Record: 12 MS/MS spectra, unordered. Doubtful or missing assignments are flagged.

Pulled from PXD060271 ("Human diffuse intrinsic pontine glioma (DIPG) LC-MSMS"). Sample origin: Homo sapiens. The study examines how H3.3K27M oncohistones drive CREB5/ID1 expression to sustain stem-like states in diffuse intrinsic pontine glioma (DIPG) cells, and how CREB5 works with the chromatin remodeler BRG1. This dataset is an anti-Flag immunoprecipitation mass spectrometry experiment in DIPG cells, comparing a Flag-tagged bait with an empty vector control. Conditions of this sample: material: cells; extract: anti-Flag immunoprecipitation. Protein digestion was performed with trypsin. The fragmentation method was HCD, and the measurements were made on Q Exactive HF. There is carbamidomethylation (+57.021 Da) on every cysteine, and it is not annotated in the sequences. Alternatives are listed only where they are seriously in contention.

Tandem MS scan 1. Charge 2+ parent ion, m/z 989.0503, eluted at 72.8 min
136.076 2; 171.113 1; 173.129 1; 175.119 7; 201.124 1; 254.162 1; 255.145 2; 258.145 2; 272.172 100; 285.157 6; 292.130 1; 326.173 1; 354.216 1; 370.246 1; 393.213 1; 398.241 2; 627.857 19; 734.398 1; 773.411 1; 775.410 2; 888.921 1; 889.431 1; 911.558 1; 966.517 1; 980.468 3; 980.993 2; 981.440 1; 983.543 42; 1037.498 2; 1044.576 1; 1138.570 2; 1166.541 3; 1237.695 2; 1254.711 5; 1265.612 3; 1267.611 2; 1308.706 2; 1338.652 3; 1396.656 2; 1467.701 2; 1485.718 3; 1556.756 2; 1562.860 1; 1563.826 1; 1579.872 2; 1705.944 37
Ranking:
#1 AVNIPLDPLPGHPLRDPR - 90%
Modifications: none | Molecular formula: C89H145N27O24 | Precursor mass error: -4.8 ppm | Explained intensity: 66% | Bond coverage: 7 of 17 | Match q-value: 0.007
Marked peaks: 171.113 b2, 175.119 y1, 254.162 y2-H2O, 255.145 y2-NH3, 272.172 y2, 285.157 b3, 326.173 internal PLD, 370.246 a4, 398.241 b4, 627.857 y11^2, 1044.576 y9, 1254.711 y11, 1562.860 y14-NH3, 1579.872 y14, 1705.944 b16

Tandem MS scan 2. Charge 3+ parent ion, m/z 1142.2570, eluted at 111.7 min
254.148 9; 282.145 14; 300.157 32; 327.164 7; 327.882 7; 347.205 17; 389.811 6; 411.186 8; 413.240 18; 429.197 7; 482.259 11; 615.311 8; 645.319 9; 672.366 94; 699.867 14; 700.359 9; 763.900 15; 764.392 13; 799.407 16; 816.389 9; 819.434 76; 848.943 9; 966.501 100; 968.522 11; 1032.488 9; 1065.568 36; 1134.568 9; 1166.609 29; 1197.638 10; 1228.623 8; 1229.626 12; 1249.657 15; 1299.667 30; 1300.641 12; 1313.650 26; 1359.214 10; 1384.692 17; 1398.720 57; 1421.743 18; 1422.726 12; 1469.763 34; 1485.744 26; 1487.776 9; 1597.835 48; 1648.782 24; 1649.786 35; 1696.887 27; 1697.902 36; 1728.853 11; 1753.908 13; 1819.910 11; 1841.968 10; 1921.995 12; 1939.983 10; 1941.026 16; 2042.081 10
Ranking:
#1 (ac)-ASVLSYESLVHAVAGAVGSVTAM(ox)TVFFPLDTAR - 99%
Modifications: acetylation on the N-terminus and oxidation on M23 | Molecular formula: C154H242N38O48S | Precursor mass error: +3.1 ppm | Explained intensity: 77% | Bond coverage: 19 of 32 | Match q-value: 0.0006
Marked peaks: 282.145 b3-H2O, 300.157 b3, 347.205 y3, 413.240 b4, 482.259 b5-H2O, 645.319 b6-H2O, 672.366 y6, 699.867 b13^2, 763.900 b15^2, 799.407 b16^2, 819.434 y7, 848.943 b17^2, 966.501 y8, 1065.568 y9, 1166.609 y10, 1228.623 b11, 1229.626 b11 M+1, 1249.657 y11-CH4SO, 1299.667 b12, 1313.650 y11, 1384.692 y12, 1398.720 b13, 1421.743 y13-CH4SO, 1469.763 b14, 1485.744 y13, 1597.835 b16, 1696.887 b17, 1697.902 b17 M+1, 1728.853 y16, 1753.908 b18, 1921.995 b20-H2O, 1939.983 b20

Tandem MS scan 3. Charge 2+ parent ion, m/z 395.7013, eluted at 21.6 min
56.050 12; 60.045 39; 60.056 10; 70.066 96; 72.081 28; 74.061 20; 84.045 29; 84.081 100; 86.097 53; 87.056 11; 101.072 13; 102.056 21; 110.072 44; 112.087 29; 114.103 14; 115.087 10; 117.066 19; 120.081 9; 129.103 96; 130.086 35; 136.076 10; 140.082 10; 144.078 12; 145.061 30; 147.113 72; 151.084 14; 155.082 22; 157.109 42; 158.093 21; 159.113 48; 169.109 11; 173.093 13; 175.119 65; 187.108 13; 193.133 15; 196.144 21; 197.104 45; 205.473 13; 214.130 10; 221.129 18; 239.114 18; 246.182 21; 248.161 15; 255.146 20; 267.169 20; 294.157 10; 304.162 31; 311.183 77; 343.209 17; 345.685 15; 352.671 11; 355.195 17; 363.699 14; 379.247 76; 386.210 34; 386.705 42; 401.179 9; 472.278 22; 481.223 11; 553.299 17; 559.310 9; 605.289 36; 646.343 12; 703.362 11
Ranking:
#1 SGSSPEVK - 99%
Modifications: none | Molecular formula: C32H55N9O14 | Precursor mass error: +1.5 ppm | Explained intensity: 36% | Bond coverage: 6 of 7 | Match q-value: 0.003
Marked peaks: 60.045 a1, 70.066 imm. P, 72.081 imm. V, 84.045 imm. E-H2O, 84.081 imm. K-NH3, 102.056 imm. E, 117.066 a2, 129.103 y1-H2O, 130.086 y1-NH3, 145.061 b2, 147.113 y1, 246.182 y2, 472.278 y4, 559.310 y5, 646.343 y6, 703.362 y7

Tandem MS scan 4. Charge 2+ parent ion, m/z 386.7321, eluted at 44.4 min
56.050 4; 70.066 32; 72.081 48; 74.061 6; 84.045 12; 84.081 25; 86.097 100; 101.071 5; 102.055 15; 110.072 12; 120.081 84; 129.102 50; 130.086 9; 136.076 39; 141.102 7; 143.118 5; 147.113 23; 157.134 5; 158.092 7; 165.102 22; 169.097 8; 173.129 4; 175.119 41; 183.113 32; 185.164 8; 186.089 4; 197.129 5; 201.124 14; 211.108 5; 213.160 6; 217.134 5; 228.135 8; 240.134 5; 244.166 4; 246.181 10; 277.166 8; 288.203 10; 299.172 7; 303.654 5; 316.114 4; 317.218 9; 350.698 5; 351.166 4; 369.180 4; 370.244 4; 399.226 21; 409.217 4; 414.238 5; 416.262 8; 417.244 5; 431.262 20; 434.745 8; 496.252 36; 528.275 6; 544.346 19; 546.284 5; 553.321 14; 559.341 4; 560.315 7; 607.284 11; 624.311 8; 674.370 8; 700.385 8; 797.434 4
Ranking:
#1 EVLNAVK - 99%
Modifications: none | Molecular formula: C34H61N9O11 | Precursor mass error: +0.8 ppm | Explained intensity: 40% | Bond coverage: 5 of 6 | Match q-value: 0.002
Marked peaks: 72.081 imm. V, 84.045 imm. E-H2O, 84.081 imm. K-NH3, 86.097 imm. L/I, 102.055 a1, 129.102 y1-H2O, 130.086 y1-NH3, 147.113 y1, 201.124 a2, 211.108 b2-H2O, 246.181 y2, 299.172 internal LNA, 317.218 y3, 414.238 y4-NH3, 431.262 y4, 544.346 y5

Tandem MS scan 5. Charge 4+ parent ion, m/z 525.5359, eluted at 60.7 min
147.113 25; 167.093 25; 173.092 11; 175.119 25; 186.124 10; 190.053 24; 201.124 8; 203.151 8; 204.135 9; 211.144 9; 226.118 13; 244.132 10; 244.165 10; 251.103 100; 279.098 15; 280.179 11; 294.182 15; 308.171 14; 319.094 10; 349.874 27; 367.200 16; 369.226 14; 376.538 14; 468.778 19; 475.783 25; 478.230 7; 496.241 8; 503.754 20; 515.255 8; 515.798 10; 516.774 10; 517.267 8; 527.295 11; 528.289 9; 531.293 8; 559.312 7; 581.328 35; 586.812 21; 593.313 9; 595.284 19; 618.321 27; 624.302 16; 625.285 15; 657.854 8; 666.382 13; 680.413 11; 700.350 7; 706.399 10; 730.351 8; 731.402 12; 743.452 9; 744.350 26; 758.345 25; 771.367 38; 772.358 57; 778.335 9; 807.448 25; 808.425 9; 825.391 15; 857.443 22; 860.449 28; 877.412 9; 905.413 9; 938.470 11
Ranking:
#1 GKYGQFSGLNPGGRPITPPR - 90%
Modifications: none | Molecular formula: C94H147N29O26 | Precursor mass error: +3.5 ppm | Explained intensity: 22% | Bond coverage: 9 of 19 | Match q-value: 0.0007
Marked peaks: 175.119 y1, 186.124 b2, 349.874 y10^3, 369.226 y3, 475.783 y9^2, 515.798 y10-NH3^2, 581.328 y11^2, 595.284 b12-NH3^2, 666.382 y13^2, 680.413 y6, 825.391 b8, 857.443 b17-NH3^2, 938.470 b9

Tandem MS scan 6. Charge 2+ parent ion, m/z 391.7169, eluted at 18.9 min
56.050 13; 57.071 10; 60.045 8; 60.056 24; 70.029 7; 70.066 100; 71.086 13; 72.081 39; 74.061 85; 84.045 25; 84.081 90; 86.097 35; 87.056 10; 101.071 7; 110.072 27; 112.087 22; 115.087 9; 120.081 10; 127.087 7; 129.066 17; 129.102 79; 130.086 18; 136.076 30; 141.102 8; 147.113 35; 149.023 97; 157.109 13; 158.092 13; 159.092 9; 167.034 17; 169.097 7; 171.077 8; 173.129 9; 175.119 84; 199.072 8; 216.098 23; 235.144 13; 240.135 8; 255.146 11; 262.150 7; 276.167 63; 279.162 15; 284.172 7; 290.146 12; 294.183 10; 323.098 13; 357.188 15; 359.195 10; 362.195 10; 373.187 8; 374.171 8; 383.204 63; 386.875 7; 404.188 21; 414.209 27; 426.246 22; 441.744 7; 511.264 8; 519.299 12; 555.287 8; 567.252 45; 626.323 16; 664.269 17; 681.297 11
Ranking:
#1 RAEGPPR - 99%
Modifications: none | Molecular formula: C32H55N13O10 | Precursor mass error: -0.3 ppm | Explained intensity: 29% | Bond coverage: 6 of 6 | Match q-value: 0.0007
Marked peaks: 70.066 imm. P, 84.045 imm. E-H2O, 112.087 imm. R-NH3, 157.109 y1-H2O, 158.092 y1-NH3, 175.119 y1, 255.146 y2-NH3, 357.188 b3, 383.204 p-NH3^2, 414.209 b4, 426.246 y4, 511.264 b5, 555.287 y5, 626.323 y6

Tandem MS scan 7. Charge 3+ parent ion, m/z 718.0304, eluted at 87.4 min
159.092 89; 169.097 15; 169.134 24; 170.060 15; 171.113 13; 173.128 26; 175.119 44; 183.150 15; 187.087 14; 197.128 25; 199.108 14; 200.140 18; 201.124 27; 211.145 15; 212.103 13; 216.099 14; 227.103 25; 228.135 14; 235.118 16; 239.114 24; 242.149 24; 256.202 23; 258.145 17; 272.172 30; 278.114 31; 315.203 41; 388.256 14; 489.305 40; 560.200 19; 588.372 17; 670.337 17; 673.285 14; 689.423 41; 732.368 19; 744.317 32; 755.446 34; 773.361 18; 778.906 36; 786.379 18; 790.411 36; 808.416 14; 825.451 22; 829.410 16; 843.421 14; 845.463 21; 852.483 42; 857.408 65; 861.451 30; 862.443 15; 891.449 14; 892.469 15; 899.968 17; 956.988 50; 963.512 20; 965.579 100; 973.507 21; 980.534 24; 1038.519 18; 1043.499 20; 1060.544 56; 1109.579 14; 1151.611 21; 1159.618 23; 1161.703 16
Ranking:
#1 APGM(ox)EELIWEQYTVTLQK - 99%
Modifications: oxidation on M4 | Molecular formula: C97H150N22O31S | Precursor mass error: +6.3 ppm | Explained intensity: 30% | Bond coverage: 10 of 17 | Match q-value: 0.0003
Marked peaks: 159.092 imm. W, 169.097 b2, 258.145 y2-NH3, 388.256 y3, 489.305 y4, 560.200 internal PGM(ox)EE, 588.372 y5, 673.285 internal PGM(ox)EEL, 689.423 y6, 744.317 b7, 829.410 a8, 852.483 y7, 857.408 b8, 963.512 y8-NH3, 980.534 y8, 1043.499 b9, 1109.579 y9

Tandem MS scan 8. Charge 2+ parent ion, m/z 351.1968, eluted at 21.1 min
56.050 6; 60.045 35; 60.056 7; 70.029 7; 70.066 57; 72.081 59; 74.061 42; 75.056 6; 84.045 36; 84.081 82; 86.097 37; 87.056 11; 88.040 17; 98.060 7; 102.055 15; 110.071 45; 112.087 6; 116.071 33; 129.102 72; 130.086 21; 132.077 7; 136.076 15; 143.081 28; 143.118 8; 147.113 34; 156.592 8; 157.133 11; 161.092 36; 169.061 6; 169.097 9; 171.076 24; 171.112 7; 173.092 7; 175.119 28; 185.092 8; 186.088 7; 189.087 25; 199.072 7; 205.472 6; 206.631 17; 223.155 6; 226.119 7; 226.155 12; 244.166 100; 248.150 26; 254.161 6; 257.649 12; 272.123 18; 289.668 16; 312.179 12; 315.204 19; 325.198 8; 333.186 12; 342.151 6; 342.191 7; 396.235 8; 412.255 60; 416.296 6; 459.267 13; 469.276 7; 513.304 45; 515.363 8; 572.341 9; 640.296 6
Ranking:
#1 STTPAPK - 98%
Modifications: none | Molecular formula: C30H52N8O11 | Precursor mass error: +5.0 ppm | Explained intensity: 55% | Bond coverage: 5 of 6 | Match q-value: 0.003
Marked peaks: 60.045 a1, 70.066 imm. P, 74.061 imm. T, 84.081 imm. K-NH3, 129.102 y1-H2O, 130.086 y1-NH3, 147.113 y1, 161.092 a2, 171.076 b2-H2O, 189.087 b2, 206.631 y4^2, 226.155 y2-H2O, 244.166 y2, 248.150 y5-H2O^2, 272.123 b3-H2O, 315.204 y3, 342.191 p-H2O^2, 412.255 y4, 513.304 y5

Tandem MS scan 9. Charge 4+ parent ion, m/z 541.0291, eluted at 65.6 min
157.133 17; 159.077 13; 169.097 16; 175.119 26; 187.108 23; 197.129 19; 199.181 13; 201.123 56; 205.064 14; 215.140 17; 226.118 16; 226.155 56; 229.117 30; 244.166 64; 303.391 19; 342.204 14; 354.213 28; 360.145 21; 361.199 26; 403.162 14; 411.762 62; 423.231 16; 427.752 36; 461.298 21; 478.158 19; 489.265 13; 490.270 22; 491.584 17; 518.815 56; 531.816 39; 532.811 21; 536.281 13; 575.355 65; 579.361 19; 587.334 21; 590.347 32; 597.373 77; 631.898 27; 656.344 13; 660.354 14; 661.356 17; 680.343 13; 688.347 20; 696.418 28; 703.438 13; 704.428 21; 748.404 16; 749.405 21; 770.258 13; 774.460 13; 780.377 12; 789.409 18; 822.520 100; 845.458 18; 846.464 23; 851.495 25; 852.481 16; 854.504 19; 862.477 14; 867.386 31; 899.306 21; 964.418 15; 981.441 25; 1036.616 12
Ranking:
#1 GM(ox)SADYEEILDVPKPQKPK - 99%
Modifications: oxidation on M2 | Molecular formula: C95H153N23O32S | Precursor mass error: +4.6 ppm | Explained intensity: 43% | Bond coverage: 10 of 18 | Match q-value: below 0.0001
Marked peaks: 205.064 b2, 226.155 y2-H2O, 244.166 y2, 342.204 internal ILD, 354.213 internal KPQ, 411.762 y7^2, 461.298 y8^2, 478.158 b5, 518.815 y9^2, 575.355 y10^2, 579.361 internal PKPQK, 597.373 y5, 631.898 y11^2, 696.418 y12^2, 770.258 b7, 822.520 y7, 899.306 b8, 1036.616 y9

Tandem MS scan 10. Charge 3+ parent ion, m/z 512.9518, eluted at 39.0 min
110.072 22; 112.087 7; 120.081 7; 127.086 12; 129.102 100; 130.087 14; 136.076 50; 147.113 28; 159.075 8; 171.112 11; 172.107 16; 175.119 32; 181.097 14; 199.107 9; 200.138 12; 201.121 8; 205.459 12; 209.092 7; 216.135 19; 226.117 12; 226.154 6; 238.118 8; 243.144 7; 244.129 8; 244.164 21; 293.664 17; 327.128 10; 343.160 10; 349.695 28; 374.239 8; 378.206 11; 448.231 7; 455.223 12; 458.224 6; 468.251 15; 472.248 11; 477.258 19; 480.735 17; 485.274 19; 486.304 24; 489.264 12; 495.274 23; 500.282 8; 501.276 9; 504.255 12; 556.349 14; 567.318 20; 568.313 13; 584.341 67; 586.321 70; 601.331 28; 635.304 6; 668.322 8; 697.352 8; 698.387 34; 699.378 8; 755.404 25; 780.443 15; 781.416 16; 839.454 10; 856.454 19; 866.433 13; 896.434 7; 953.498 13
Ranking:
#1 KQDLVPGTGYRFR - 80%
Marked peaks: 112.087 imm. R-NH3, 120.081 b2-H2O^2, 136.076 imm. Y, 175.119 y1, 243.144 b4^2, 349.695 y5^2, 468.251 b4-NH3, 477.258 y8^2, 485.274 b4, 556.349 a5, 567.318 b5-NH3, 584.341 b5, 698.387 y5, 781.416 y6-H2O, 839.454 b8, 856.454 y7, 953.498 y8

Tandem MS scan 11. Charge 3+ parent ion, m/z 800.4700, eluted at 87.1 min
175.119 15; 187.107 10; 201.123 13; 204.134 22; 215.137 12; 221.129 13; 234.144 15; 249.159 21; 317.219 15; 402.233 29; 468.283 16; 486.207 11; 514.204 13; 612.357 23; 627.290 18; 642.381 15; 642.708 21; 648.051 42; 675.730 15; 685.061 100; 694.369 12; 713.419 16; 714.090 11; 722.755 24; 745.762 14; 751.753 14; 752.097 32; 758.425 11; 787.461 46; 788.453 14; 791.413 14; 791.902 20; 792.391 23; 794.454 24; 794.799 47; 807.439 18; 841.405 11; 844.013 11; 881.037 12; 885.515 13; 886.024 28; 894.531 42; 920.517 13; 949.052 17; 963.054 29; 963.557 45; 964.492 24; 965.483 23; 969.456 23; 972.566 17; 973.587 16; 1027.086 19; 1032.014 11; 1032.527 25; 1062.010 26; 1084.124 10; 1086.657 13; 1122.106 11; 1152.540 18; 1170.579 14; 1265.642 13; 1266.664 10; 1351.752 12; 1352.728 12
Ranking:
#1 RQGGLGPIRIPLLSDLTHQISK - 90%
Modifications: none | Molecular formula: C106H183N33O30 | Precursor mass error: +3.0 ppm | Explained intensity: 28% | Bond coverage: 8 of 21 | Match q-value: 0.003
Marked peaks: 234.144 y2, 468.283 b9^2, 612.357 y5, 787.461 b15^2, 794.454 p-H2O^3, 794.799 p-NH3^3, 844.013 b16^2, 885.515 b17-H2O^2, 886.024 b17-NH3^2, 894.531 b17^2, 963.054 b18^2, 963.557 b18^2 M+1, 1027.086 b19^2, 1351.752 y12

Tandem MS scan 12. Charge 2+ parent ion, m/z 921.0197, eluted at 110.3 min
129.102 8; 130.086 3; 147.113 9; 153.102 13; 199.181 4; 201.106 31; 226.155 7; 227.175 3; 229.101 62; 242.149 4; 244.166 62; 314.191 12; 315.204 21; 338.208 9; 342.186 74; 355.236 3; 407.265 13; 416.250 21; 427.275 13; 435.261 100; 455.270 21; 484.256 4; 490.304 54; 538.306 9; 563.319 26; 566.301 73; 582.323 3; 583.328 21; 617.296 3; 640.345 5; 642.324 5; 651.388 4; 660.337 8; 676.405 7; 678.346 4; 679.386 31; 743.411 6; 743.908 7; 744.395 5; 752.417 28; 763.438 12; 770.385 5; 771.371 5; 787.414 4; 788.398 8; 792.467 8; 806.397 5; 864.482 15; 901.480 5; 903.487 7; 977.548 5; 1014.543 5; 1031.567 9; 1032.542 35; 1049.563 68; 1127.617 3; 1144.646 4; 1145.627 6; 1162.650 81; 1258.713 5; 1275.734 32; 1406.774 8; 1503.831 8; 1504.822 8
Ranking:
#1 (pyro)-QLLPMLLQGTSIFTAPK - 99%
Modifications: cyclisation to pyroglutamate on the N-terminus | Molecular formula: C86H141N19O23S | Precursor mass error: +4.3 ppm | Explained intensity: 84% | Bond coverage: 13 of 16 | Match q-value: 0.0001
Marked peaks: 129.102 y1-H2O, 130.086 y1-NH3, 147.113 y1, 199.181 internal LL-CO, 201.106 internal PM-CO, 226.155 y2-H2O, 227.175 internal LL, 229.101 internal PM, 242.149 internal LQ, 244.166 y2, 315.204 y3, 338.208 b3, 342.186 internal LPM, 355.236 internal LLQ, 407.265 a4, 416.250 y4, 435.261 b4, 455.270 internal LLPM, 538.306 a5, 563.319 y5, 566.301 b5, 583.328 internal PMLLQ, 640.345 internal PMLLQG, 651.388 a6, 676.405 y6, 679.386 b6, 743.411 y14-H2O^2, 743.908 y14-NH3^2, 752.417 y14^2, 763.438 y7, 792.467 b7, 864.482 y8, 977.548 b9, 1032.542 y10-NH3, 1049.563 y10, 1144.646 y11-H2O, 1145.627 y11-NH3, 1162.650 y11, 1258.713 y12-NH3, 1275.734 y12, 1406.774 y13, 1503.831 y14, 1504.822 y14 M+1